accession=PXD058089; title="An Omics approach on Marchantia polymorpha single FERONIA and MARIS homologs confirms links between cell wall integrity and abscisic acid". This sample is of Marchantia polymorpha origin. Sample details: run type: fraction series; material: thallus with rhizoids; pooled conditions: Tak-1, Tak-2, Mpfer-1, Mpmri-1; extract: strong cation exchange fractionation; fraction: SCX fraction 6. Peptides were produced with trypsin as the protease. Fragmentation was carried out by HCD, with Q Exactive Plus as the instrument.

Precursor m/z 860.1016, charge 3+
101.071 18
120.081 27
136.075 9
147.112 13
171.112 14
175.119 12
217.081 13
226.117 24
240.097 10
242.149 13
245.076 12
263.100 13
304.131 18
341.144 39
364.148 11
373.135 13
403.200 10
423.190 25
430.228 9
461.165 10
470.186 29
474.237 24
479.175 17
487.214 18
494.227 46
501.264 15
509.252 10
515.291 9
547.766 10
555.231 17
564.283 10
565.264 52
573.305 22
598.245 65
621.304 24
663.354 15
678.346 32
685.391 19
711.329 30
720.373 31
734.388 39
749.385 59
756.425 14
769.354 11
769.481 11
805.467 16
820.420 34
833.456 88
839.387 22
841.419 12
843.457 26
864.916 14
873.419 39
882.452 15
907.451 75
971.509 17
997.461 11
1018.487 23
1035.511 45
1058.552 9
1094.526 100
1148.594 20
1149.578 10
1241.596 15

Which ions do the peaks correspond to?
147.112	y1
423.190	y3
494.227	y4
565.264	y5
678.346	y6
749.385	y7
820.420	y8
907.451	y9
1035.511	y10
1148.594	y11
873.419	y16^2
171.112	b2
474.237	b5
573.305	b6
720.373	b7
833.456	b8
430.228	y4-CH4SO
501.264	y5-CH4SO
685.391	y7-CH4SO
756.425	y8-CH4SO
843.457	y9-CH4SO
971.509	y10-CH4SO
1018.487	y10-NH3
509.252	y10-H2O^2
841.419	y16-CH4SO^2
217.081	internal-DE-CO
226.117	internal-PQ
242.149	internal-QL
245.076	internal-DE
304.131	internal-VGM[Oxidation]
341.144	internal-PQD
373.135	internal-QDE
403.200	internal-VGM[Oxidation]V
470.186	internal-PQDE
598.245	internal-PQDEQ
711.329	internal-PQDEQL
101.071	imm(Q)
120.081	imm(F)

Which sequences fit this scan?
1. VAVGM[Oxidation]VFLPQDEQLQSAALAAM[Oxidation]EK, high

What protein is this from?
glutamate synthase (ferredoxin) (AXG93_3217s1470, A0A176VWF3), residues 198 to 221.

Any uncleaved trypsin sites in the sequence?
No, none.